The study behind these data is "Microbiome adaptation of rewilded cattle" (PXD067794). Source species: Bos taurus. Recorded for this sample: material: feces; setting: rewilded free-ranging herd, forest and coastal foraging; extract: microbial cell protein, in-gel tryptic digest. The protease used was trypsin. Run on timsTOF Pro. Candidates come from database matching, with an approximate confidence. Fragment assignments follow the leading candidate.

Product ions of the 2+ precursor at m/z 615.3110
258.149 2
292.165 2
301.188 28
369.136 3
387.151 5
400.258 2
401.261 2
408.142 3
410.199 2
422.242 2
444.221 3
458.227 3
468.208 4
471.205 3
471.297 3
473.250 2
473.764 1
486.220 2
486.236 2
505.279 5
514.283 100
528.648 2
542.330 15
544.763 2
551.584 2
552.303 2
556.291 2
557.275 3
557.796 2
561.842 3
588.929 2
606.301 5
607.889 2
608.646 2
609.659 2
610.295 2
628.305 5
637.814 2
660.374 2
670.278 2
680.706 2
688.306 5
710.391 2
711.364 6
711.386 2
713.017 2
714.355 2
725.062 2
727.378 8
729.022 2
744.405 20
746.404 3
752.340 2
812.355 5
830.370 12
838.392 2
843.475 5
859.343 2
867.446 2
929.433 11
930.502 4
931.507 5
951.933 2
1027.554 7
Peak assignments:
301.188 → y3
369.136 → b4-H2O
387.151 → b4
400.258 → y4
422.242 → y8²⁺
458.227 → a5
468.208 → b5-H2O
471.297 → y5
486.220 → b5
486.236 → internal-PSVW(ox)
505.279 → y10-H2O²⁺
514.283 → y10²⁺
542.330 → y6
557.275 → internal-PSVW(ox)A
557.796 → y11²⁺
606.301 → precursor-H2O²⁺
670.278 → b6-H2O
688.306 → b6
727.378 → y7-NH3
744.405 → y7
812.355 → b8-H2O
830.370 → b8
843.475 → y8
929.433 → b9
930.502 → y9
1027.554 → y10
Top candidate: DSPSVW(ox)AAVPGK (high, 90%)
Elemental formula: C55H84N14O18
Calculated mass: 1228.6088 Da
Explained intensity: 75%
Precursor neutral mass: 1228.607 Da
Stretches of unproven order: P10-K12